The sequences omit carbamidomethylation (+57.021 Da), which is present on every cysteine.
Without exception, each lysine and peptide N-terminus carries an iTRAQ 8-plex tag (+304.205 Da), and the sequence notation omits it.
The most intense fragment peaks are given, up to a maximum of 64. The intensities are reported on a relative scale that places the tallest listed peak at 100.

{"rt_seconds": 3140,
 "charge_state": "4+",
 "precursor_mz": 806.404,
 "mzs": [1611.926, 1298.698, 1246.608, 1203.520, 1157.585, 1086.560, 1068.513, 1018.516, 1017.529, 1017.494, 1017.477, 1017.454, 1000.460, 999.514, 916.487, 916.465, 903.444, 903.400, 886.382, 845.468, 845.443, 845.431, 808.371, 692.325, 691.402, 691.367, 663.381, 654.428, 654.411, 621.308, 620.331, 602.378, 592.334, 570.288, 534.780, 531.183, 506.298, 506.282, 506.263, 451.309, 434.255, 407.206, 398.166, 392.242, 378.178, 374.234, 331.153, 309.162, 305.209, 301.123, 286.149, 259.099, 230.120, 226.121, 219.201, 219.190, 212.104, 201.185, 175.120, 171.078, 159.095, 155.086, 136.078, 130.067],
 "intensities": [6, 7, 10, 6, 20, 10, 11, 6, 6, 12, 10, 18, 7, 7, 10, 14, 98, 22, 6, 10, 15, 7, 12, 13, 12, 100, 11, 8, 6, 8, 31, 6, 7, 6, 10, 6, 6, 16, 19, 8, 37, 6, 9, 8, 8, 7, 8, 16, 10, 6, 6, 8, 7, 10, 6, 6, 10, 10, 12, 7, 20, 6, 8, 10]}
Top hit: EWAPGATSAALIGDFNNWNPNADVMTR
Posterior probability: 90%
Mods: only the fixed ones | Monoisotopic mass: 3221.5507 Da | Explained intensity: 54% | Bond coverage: 12 of 26 | Measured neutral mass: 3221.587 Da
Annotation: y1 (175.120), y3 (407.206), y4 (506.282), y5 (621.308), y8 (903.444), y9 (1017.477), b1 (434.255), b2 (620.331), b3 (691.367), b5 (845.443), b6 (916.487), b7 (1017.529), y9-17 (1000.460), b7-18 (999.514), b8-18 (1086.560), b9-18 (1157.585), a2 (592.334), a3 (663.381), internal NP (212.104), internal APG (226.121), internal PNAD (398.166), imm. W (159.095)

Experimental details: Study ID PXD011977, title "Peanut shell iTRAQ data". The sample was obtained from Arachis hypogaea. Conditions of this sample: run type: fraction series; material: shell; extract: high-pH reversed-phase peptide fraction; itraq channels: mixed treatment conditions. Protein cleavage by trypsin. Acquisition instrument: TripleTOF 5600.